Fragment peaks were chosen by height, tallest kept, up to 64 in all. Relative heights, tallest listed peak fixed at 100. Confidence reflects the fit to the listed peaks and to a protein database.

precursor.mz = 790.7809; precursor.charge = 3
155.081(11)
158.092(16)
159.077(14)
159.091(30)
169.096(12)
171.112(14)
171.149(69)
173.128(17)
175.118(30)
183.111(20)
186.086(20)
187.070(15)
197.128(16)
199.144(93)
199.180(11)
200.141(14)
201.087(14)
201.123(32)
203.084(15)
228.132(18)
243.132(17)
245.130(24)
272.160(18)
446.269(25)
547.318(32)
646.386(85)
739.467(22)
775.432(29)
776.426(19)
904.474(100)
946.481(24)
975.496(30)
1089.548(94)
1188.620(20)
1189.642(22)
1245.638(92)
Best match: VVVTGLGIVSSIGVNAEEVTASLR, probability 0.99
Modifications: none; Precursor error: +1.8 ppm; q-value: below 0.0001; Organism: Ruegeria pomeroyi
Marked peaks:
- 175.118: y1
- 446.269: y4
- 547.318: y5
- 646.386: y6
- 775.432: y7
- 904.474: y8
- 1089.548: y10
- 1188.620: y11
- 1245.638: y12
- 199.144: b2
- 739.467: b8
- 158.092: y1-NH3
- 171.149: a2
- 159.077: int. TG
- 171.112: int. GL
- 173.128: int. VT-CO
- 183.111: int. VT-H2O
- 186.086: int. NA
- 201.087: int. AE
- 201.123: int. VT
- 228.132: int. GLG
- 272.160: int. TGL

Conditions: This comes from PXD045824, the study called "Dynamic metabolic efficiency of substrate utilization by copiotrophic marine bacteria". The study's record names Alteromonas macleodii and Ruegeria pomeroyi DSS-3. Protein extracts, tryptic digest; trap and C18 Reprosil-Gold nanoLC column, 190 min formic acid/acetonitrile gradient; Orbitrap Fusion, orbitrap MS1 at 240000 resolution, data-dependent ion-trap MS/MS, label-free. Experimental condition: strain: DSS-3; material: cells; medium: acetate. The proteins underwent trypsin digestion. Run on Orbitrap Fusion.